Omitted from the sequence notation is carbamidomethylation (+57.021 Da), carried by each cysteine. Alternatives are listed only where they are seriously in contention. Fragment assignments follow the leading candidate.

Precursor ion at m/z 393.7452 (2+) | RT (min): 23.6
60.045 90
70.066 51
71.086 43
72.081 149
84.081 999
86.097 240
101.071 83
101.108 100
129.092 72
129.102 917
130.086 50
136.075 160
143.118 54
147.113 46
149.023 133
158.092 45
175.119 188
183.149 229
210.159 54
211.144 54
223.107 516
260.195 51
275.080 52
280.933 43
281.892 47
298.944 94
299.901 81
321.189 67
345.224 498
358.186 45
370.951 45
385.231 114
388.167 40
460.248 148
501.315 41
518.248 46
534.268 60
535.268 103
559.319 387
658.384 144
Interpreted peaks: 175.119 [y1 +R], 345.224 [y3 +IG], 460.248 [y4 +D], 559.319 [y5 +V], 658.384 [y6 +V], 158.092 [y1-NH3], 210.159 [b2-H2O], 211.144 [b2-NH3], 101.108 [a1], 385.231 [parent-NH3^2], 72.081 [imm. V], 84.081 [imm. K-NH3], 86.097 [imm. L/I]
Rank 1: KVVDIGR
Conf.: 99%
Other possibilities: none in contention
PTMs: none
Matched intensity: 49%
Backbone bonds with an ion: 5 of 6
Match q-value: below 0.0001
Measured neutral mass: 785.476 Da
Order not fixed by the main ion series: I5-G6

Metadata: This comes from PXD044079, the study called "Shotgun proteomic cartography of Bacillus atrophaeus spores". The sample comes from Bacillus atrophaeus ATCC 9372. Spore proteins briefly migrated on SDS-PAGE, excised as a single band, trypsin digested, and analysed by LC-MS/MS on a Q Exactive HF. Sample conditions: strain: ATCC 9372; material: spores; extract: SDS-PAGE single band, trypsin digest. The enzyme used for digestion was trypsin. Instrument of acquisition: Q Exactive HF.